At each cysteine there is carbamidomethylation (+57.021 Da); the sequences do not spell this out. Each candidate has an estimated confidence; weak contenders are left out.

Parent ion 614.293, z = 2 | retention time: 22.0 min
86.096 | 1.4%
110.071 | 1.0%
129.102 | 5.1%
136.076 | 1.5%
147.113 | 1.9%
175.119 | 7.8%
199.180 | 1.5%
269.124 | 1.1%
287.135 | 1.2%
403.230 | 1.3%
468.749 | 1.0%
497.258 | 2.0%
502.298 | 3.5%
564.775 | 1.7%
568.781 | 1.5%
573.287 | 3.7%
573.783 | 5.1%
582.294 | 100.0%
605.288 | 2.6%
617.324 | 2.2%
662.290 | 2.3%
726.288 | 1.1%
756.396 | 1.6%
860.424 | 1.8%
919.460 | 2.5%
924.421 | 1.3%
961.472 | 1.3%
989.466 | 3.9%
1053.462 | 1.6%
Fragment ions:
- 175.119: y1 +R
- 403.230: y3 +VE
- 502.298: y4 +V
- 617.324: y5 +D
- 468.749: y7^2 +YR
- 726.288: b6
- 924.421: b8 +VV
- 1053.462: b9 +E
- 287.135: y2-NH3
- 756.396: y6-NH3
- 919.460: y7-NH3
- 662.290: b6-CH4SO
- 860.424: b8-CH4SO
- 989.466: b9-CH4SO
- 582.294: p-CH4SO^2
- 605.288: p-H2O^2
- 136.076: imm Y
Top hit: GSM[Oxidation]YRDVVER
Reliability: 0.99
Formula: C50H82N16O18S | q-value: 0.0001 | Precursor neutral mass: 1226.571 Da | Stretches of unproven order: G1-M3, Y4-R5

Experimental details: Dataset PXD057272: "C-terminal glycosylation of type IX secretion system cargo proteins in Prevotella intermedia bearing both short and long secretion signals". Origin (species): Prevotella intermedia ATCC 25611 = DSM 20706. Conditions of this sample: strain: ATCC 25611; medium: brain-heart infusion and tryptic soy broth with hemin, vitamin K and cysteine; time: 24 h growth. Digestion protease: trypsin. Acquired on Orbitrap Fusion Lumos.